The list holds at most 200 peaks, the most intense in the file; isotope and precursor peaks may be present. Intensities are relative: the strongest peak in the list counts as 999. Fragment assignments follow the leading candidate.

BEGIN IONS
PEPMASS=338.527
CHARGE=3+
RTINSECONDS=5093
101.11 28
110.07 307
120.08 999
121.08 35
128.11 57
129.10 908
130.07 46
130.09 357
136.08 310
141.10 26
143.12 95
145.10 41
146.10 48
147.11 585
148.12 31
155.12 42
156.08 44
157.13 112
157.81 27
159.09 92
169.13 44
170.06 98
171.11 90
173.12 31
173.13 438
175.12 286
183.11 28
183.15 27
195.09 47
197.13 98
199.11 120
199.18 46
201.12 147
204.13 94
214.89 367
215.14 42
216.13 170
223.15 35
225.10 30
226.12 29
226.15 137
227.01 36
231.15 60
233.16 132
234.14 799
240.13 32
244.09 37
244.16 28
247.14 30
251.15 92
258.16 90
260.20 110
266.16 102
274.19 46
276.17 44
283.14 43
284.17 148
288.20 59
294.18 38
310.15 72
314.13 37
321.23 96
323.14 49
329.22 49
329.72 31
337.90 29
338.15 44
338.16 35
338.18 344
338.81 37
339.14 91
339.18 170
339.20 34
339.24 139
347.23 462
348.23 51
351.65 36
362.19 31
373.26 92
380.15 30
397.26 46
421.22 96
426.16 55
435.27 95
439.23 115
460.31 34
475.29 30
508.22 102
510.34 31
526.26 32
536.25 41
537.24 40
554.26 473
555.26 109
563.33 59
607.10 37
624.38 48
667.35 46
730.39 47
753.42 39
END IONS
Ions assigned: {"101.11": "a_1", "120.08": "F immonium", "121.08": "F immonium isotope", "129.10": "y_1-H2O", "130.09": "y_1-NH3", "136.08": "Y immonium", "147.11": "y_1", "148.12": "y_1 isotope", "173.13": "internal-LS-CO", "183.11": "internal-LS-H2O", "201.12": "internal-LS", "216.13": "y_2-H2O", "234.14": "y_2", "258.16": "b_2-H2O", "276.17": "b_2", "329.22": "y_3-H2O", "347.23": "y_3", "348.23": "y_3 isotope", "421.22": "b_3-H2O", "426.16": "internal-FYD", "439.23": "b_3", "460.31": "y_4", "526.26": "a_4", "536.25": "b_4-H2O", "554.26": "b_4", "555.26": "b_4 isotope", "667.35": "b_5"}
Candidate sequences: {"KFYDILSK": "secure, 99%"}
Chemical formula: C49H76N10O13
Monoisotopic mass: 1012.5593 Da
Cleavages seen: 6 of 7
Order not shown by the fragments: K1-F2

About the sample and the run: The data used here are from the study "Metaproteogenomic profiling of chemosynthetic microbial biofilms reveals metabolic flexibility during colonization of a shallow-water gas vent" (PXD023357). Sample details: organism: microbial mat metagenome (Epsilon- and Gammaproteobacteria); material: filamentous microbial biofilm; setting: shallow-water marine gas vent, about 3 m depth; extract: total protein, Laemmli buffer and urea, in-gel trypsin digest; method: label-free nanoLC-MS/MS, C18, Q Exactive HF, data-dependent acquisition. The protein sample was treated with trypsin for digestion.